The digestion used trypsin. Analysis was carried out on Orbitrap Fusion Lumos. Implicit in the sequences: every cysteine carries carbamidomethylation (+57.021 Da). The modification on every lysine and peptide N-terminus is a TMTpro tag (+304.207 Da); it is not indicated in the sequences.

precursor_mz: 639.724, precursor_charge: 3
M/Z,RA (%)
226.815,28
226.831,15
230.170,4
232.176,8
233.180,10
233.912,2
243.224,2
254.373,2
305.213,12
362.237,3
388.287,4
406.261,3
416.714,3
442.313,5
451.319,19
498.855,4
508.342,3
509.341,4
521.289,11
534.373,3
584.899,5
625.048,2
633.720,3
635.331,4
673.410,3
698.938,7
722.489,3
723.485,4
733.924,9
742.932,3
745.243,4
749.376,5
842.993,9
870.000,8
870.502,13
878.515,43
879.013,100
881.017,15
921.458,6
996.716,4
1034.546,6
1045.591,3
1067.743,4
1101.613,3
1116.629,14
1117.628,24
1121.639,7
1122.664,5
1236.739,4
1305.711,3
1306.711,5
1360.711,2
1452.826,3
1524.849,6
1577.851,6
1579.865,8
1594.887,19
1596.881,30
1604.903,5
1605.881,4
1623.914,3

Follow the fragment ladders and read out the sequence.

The 3+ precursor ion, m/z 639.724, has neutral mass 1916.150 Da.

y-ion series, C-terminus onward, starting at 19.018 (water plus a proton):
y1 451.319: +432.301 = K(+304.21)
y3 996.716: +545.397 = a gap (could be K(+304.21) + L/I, in either order)
y4 1067.743: +71.027 = A
What remains between the final y ion and the whole peptide (MH+)? 849.41 = residues not identified by this step

For the b series, read from the N-terminus and start from a proton (1.007):
b1 406.261: +405.254 = T with the terminal +304.21
b2 521.289: +115.028 = D
b3 635.331: +114.042 = N
b4 749.376: +114.045 = N
b6 921.458: +172.082 = a gap (could be A + T, in either order)
b7 1034.546: +113.088 = L/I
How far from the last b ion to MH+ minus water? 864.60 = a gap consistent with K(+304.21) + K(+304.21)

Between the cleavages of b 749.376 and y 1067.743, by the precursor mass: 101.05 = T
Between the cleavages of b 1034.546 and y 451.319, by the precursor mass: 432.30 = K(+304.21)

The spectrum matches TDNNTALKK, whose calculated mass is 1916.151 Da. Caveat: nothing in these steps tells L from I.

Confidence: firm, 99%
Matched peaks: 451.319: y1, 305.213: whole tag, 521.289: b2, 733.924: b8 2+, 698.938: y7 2+, 1034.546: b7, 921.458: b6, 442.313: y2 2+, 749.376: b4, 584.899: y5 2+, 996.716: y3, 1067.743: y4, 635.331: b3, 498.855: y3 2+, 633.720: p-H2O 3+, 534.373: y4 2+, 406.261: b1